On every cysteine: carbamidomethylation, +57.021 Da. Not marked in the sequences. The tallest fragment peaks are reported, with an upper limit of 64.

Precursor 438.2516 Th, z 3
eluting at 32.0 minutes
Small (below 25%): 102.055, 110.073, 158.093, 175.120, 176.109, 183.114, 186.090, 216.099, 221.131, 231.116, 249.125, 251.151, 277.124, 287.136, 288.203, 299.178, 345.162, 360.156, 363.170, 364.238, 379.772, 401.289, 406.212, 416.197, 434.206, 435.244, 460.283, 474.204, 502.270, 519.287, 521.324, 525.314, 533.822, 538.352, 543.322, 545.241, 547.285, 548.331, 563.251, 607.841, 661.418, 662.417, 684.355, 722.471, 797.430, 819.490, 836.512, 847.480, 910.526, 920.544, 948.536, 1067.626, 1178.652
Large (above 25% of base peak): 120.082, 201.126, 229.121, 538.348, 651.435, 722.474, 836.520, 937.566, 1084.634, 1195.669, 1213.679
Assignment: VEFTNAIHLIR (99%)
Intensity explained: 77% | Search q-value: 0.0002 | Source protein: Protein SIEVE ELEMENT OCCLUSION B-like (E5676_scaffold216G001780, A0A5A7UNM6) | Observed mass: 1311.733 Da | Order taken from the database: none
Peaks accounted for:
102.055  E immonium
110.073  H immonium
120.082  F immonium
158.093  y1-NH3
175.120  y1
186.090  internal NA
201.126  a2
216.099  internal TN
221.131  internal FT-CO
229.121  b2
231.116  internal FT-H2O
249.125  internal FT
251.151  internal IH
287.136  internal TNA
288.203  y2
363.170  internal FTN
364.238  internal IHL
401.289  y3
434.206  internal FTNA
460.283  y8-H2O++
521.324  y4-NH3
538.348  y4
651.435  y5
722.471  y6
819.490  y7-NH3
836.512  y7
920.544  y8-NH3
937.566  y8
1084.634  y9
1195.669  y10-H2O
1213.679  y10

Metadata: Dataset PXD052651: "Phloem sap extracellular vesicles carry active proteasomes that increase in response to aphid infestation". The sample comes from Cucumis melo var. momordica. Sample details: material: phloem sap extracellular vesicles. The digestion used trypsin. Mass spectrometer: TripleTOF 5600.